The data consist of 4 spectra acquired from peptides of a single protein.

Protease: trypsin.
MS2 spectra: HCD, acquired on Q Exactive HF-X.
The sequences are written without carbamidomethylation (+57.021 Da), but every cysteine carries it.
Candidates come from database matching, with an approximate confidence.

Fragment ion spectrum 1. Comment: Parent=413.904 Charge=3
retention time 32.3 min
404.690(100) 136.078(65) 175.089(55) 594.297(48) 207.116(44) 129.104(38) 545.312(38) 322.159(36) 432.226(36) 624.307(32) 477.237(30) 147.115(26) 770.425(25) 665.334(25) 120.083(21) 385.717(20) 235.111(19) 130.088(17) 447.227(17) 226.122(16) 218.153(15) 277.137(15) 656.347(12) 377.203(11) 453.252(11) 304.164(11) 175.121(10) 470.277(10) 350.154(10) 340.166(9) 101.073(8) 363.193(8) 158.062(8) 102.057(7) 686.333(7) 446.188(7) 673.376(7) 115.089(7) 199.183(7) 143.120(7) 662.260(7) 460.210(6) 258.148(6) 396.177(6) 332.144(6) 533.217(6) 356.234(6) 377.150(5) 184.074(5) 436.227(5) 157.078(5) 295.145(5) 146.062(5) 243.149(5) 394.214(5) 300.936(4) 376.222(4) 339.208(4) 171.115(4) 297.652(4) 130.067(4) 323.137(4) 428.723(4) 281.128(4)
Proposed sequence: NNKIPQLQER, 0.95
Peak identities:
404.690(100) [?] 136.078(65) [?] 175.089(55) [?] 594.297(48) [?] 207.116(44) [?] 129.104(38) [?] 545.312(38) [y4] 322.159(36) [?] 432.226(36) [y3] 624.307(32) [?] 477.237(30) [?] 147.115(26) [?] 770.425(25) [y6] 665.334(25) [?] 120.083(21) [?] 385.717(20) [y6^2] 235.111(19) [?] 130.088(17) [?] 447.227(17) [?] 226.122(16) [?] 218.153(15) [?] 277.137(15) [?] 656.347(12) [y5-NH3] 377.203(11) [y6-NH3^2] 453.252(11) [b4-NH3] 304.164(11) [y2] 175.121(10) [y1] 470.277(10) [b4] 350.154(10) [?] 340.166(9) [b3-NH3] 101.073(8) [imm Q] 363.193(8) [?] 158.062(8) [?] 102.057(7) [imm E] 686.333(7) [?] 446.188(7) [?] 673.376(7) [y5] 115.089(7) [?] 199.183(7) [?] 143.120(7) [?] 662.260(7) [?] 460.210(6) [?] 258.148(6) [?] 396.177(6) [?] 332.144(6) [?] 533.217(6) [?] 356.234(6) [?] 377.150(5) [?] 184.074(5) [?] 436.227(5) [?] 157.078(5) [?] 295.145(5) [?] 146.062(5) [?] 243.149(5) [?] 394.214(5) [?] 300.936(4) [?] 376.222(4) [?] 339.208(4) [?] 171.115(4) [?] 297.652(4) [?] 130.067(4) [?] 323.137(4) [?] 428.723(4) [?] 281.128(4) [?]

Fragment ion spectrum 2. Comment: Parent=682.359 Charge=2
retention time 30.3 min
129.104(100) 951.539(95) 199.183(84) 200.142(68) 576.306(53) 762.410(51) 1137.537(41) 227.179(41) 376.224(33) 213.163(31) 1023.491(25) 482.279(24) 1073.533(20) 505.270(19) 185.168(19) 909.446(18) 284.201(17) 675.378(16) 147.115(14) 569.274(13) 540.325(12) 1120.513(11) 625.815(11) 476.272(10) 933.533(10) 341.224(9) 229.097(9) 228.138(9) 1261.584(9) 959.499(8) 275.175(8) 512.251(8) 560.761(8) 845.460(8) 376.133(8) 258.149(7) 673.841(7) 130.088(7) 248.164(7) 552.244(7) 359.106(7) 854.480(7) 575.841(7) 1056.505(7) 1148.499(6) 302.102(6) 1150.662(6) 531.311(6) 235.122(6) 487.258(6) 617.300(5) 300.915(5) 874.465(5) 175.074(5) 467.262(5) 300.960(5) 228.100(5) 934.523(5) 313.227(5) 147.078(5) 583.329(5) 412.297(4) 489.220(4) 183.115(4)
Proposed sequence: ILNNM(ox)SVAETQK, 0.99
Peak identities:
129.104(100) [y1-H2O] 951.539(95) [?] 199.183(84) [a2] 200.142(68) [internal-LN-CO] 576.306(53) [y5] 762.410(51) [y7] 1137.537(41) [y10] 227.179(41) [b2] 376.224(33) [y3] 213.163(31) [?] 1023.491(25) [y9] 482.279(24) [?] 1073.533(20) [y10-CH4SO] 505.270(19) [y4] 185.168(19) [?] 909.446(18) [y8] 284.201(17) [?] 675.378(16) [y6] 147.115(14) [y1] 569.274(13) [y10^2] 540.325(12) [?] 1120.513(11) [y10-NH3] 625.815(11) [y11^2] 476.272(10) [?] 933.533(10) [?] 341.224(9) [b3] 229.097(9) [internal-NN] 228.138(9) [internal-LN] 1261.584(9) [?] 959.499(8) [y9-CH4SO] 275.175(8) [y2] 512.251(8) [y9^2] 560.761(8) [y10-NH3^2] 845.460(8) [?] 376.133(8) [internal-NNM(ox)] 258.149(7) [y2-NH3] 673.841(7) [prec-NH3^2] 130.088(7) [y1-NH3] 248.164(7) [?] 552.244(7) [?] 359.106(7) [?] 854.480(7) [?] 575.841(7) [?] 1056.505(7) [?] 1148.499(6) [?] 302.102(6) [?] 1150.662(6) [?] 531.311(6) [?] 235.122(6) [?] 487.258(6) [y4-H2O] 617.300(5) [y11-NH3^2] 300.915(5) [?] 874.465(5) [?] 175.074(5) [?] 467.262(5) [?] 300.960(5) [?] 228.100(5) [?] 934.523(5) [?] 313.227(5) [a3] 147.078(5) [?] 583.329(5) [?] 412.297(4) [?] 489.220(4) [internal-LNNM(ox)] 183.115(4) [?]

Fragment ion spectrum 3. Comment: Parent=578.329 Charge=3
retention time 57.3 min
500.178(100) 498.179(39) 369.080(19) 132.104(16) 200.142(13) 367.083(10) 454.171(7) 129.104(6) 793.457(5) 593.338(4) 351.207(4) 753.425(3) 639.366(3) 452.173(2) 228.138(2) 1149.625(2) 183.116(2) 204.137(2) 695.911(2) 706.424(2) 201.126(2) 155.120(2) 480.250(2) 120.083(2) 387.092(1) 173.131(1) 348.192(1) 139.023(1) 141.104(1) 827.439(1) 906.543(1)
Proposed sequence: NIDIKDQISILEFGK, 0.99
Peak identities:
500.178(100) [?] 498.179(39) [?] 369.080(19) [?] 132.104(16) [?] 200.142(13) [a2] 367.083(10) [?] 454.171(7) [?] 129.104(6) [y1-H2O] 793.457(5) [y7] 593.338(4) [y5] 351.207(4) [y3] 753.425(3) [y13^2] 639.366(3) [y11^2] 452.173(2) [?] 228.138(2) [b2] 1149.625(2) [y10] 183.116(2) [?] 204.137(2) [y2] 695.911(2) [y12^2] 706.424(2) [y6] 201.126(2) [?] 155.120(2) [?] 480.250(2) [y4] 120.083(2) [imm F] 387.092(1) [?] 173.131(1) [?] 348.192(1) [?] 139.023(1) [?] 141.104(1) [?] 827.439(1) [b7] 906.543(1) [y8]

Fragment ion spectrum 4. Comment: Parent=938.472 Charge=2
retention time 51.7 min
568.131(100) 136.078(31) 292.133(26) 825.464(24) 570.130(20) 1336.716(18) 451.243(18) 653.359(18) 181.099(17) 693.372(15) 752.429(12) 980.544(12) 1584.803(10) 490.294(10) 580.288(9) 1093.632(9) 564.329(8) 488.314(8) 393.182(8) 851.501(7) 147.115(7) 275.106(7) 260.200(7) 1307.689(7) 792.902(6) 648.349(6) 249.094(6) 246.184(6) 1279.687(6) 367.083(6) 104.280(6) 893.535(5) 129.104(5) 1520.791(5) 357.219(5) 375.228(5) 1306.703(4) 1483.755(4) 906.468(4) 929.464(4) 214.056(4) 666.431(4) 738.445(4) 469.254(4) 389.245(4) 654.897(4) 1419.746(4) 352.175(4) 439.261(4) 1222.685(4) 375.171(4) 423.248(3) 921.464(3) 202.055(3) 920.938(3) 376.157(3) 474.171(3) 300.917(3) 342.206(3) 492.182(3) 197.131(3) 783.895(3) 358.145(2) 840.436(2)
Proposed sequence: YQTM(ox)GGEIEVVYTEIK, 0.99
Peak identities:
568.131(100) [?] 136.078(31) [imm Y] 292.133(26) [b2] 825.464(24) [?] 570.130(20) [?] 1336.716(18) [y12] 451.243(18) [?] 653.359(18) [y5] 181.099(17) [?] 693.372(15) [?] 752.429(12) [y6] 980.544(12) [y8] 1584.803(10) [y14] 490.294(10) [y4] 580.288(9) [?] 1093.632(9) [y9] 564.329(8) [?] 488.314(8) [?] 393.182(8) [b3] 851.501(7) [y7] 147.115(7) [y1] 275.106(7) [b2-NH3] 260.200(7) [y2] 1307.689(7) [?] 792.902(6) [y14^2] 648.349(6) [?] 249.094(6) [?] 246.184(6) [?] 1279.687(6) [y11] 367.083(6) [?] 104.280(6) [?] 893.535(5) [?] 129.104(5) [y1-H2O] 1520.791(5) [?] 357.219(5) [?] 375.228(5) [?] 1306.703(4) [?] 1483.755(4) [y13] 906.468(4) [prec-CH4SO^2] 929.464(4) [prec-H2O^2] 214.056(4) [?] 666.431(4) [?] 738.445(4) [?] 469.254(4) [?] 389.245(4) [y3] 654.897(4) [?] 1419.746(4) [y13-CH4SO] 352.175(4) [?] 439.261(4) [?] 1222.685(4) [?] 375.171(4) [b3-H2O] 423.248(3) [?] 921.464(3) [?] 202.055(3) [?] 920.938(3) [?] 376.157(3) [b3-NH3] 474.171(3) [?] 300.917(3) [?] 342.206(3) [internal-IEV] 492.182(3) [?] 197.131(3) [?] 783.895(3) [y14-H2O^2] 358.145(2) [?] 840.436(2) [?]

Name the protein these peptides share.
Toxic anion resistance protein (RAK27_13155, A0AAW9JS43, Carnobacterium maltaromaticum).

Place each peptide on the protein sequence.
NIDIKDQISILEFGK (43-57), ILNNMSVAETQK (70-81), YQTMGGEIEVVYTEIK (127-142), NNKIPQLQER (185-194).

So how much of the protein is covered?
The peptides include 53 of the 367 residues of the protein (14%).